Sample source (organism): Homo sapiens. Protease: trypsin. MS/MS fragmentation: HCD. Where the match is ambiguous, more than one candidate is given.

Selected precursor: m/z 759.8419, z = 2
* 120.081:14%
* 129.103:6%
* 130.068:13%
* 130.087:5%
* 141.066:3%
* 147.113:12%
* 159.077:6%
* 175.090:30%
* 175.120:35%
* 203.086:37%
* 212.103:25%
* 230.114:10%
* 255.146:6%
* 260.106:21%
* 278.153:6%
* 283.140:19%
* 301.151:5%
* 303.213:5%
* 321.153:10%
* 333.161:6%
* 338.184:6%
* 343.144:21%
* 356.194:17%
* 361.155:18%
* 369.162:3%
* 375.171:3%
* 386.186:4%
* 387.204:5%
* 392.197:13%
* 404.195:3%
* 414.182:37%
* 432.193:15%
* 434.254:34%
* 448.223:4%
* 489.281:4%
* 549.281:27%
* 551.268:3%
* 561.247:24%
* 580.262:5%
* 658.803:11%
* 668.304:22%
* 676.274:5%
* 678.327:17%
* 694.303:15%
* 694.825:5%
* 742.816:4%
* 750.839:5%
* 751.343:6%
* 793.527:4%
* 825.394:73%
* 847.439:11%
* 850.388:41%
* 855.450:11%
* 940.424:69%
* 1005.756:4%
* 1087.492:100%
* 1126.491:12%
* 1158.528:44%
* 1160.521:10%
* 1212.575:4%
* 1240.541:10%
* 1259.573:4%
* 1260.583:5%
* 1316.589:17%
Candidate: MAGTAFDFEN[Deamidated]MKR
ID confidence: 99%
Error: +3.3 ppm
Explained intensity: 72%
Protein match: Rab GDP dissociation inhibitor alpha (GDI1, P31150)
Position in protein: 424-436
Neutral mass: 1517.669 Da
Ions assigned: 120.081 imm(F) | 141.066 int GT-H2O | 159.077 int GT | 175.090 a(2) | 175.120 y(1) | 203.086 b(2) | 212.103 int AGT-H2O | 230.114 int AGT | 260.106 b(3) | 301.151 int AGTA | 303.213 y(2) | 333.161 a(4) | 343.144 b(4)-H2O | 361.155 b(4) | 375.171 int N[Deamidated]MK | 404.195 y(6)-H2O++ | 414.182 b(5)-H2O | 432.193 b(5) | 434.254 y(3) | 549.281 y(4) | 561.247 b(6)-H2O | 658.803 y(11)++ | 676.274 b(7)-H2O | 678.327 y(5) | 750.839 prec-H2O++ | 751.343 prec-H2O++ iso1 | 825.394 y(6) | 940.424 y(7) | 1087.492 y(8) | 1158.528 y(9) | 1259.573 y(10) | 1260.583 y(10) iso1 | 1316.589 y(11)